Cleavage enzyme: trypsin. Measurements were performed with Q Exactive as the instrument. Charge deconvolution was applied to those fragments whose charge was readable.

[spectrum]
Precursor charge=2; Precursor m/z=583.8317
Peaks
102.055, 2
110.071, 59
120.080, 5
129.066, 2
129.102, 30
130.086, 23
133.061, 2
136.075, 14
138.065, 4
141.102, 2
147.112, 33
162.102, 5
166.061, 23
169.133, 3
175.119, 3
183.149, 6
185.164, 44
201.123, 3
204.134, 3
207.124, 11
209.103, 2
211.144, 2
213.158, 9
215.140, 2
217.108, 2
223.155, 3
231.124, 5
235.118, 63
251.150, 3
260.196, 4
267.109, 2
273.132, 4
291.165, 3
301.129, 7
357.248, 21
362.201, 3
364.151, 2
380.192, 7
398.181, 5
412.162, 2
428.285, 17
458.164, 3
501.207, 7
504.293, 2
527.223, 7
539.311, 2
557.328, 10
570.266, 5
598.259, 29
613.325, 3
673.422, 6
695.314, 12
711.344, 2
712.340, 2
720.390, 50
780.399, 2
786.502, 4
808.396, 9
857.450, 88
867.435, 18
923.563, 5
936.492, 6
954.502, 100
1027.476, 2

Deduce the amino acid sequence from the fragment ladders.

For precursor m/z 583.8317 and charge 2+: neutral mass 1165.649 Da.

y ladder (C-terminus first), start = water + proton (19.018):
y1 147.112: +128.094 = K
y2 260.196: +113.084 = L/I
y3 357.248: +97.052 = P
y4 428.285: +71.037 = A
y5 557.328: +129.043 = E
y6 720.390: +163.062 = Y
y7 857.450: +137.060 = H
y8 954.502: +97.052 = P
Whole peptide (MH+) minus the last y ion: 212.15 = maybe L/I + V; order not shown

Putting the steps together: [212.15]PHYEAPLK. This is not a full sequence. Leu and Ile weigh the same, so both are written L.

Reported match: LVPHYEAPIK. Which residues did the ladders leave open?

The gap of 212.15 is LV, calculated 212.152.
The peptide's calculated mass is 1165.650 Da.

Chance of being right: 0.99
Identified fragments:
- y1, 147.112
- y2, 260.196
- y3, 357.248
- y4, 428.285
- y5, 557.328
- y6, 720.390
- y7, 857.450
- y8, 954.502
- b2, 213.158
- y1-H2O, 129.102
- y1-NH3, 130.086
- y8-H2O, 936.492
- a2, 185.164
- int. PI-CO, 183.149
- int. PH-CO, 207.124
- int. PI, 211.144
- int. PH, 235.118
- int. HY-CO, 273.132
- int. HY, 301.129
- int. YEA, 364.151
- int. PHY, 398.181
- int. HYEA, 501.207
- int. PHYE, 527.223
- int. PHYEA, 598.259
- int. PHYEAP, 695.314
- Imm-E, 102.055
- Imm-H, 110.071
- Imm-Y, 136.075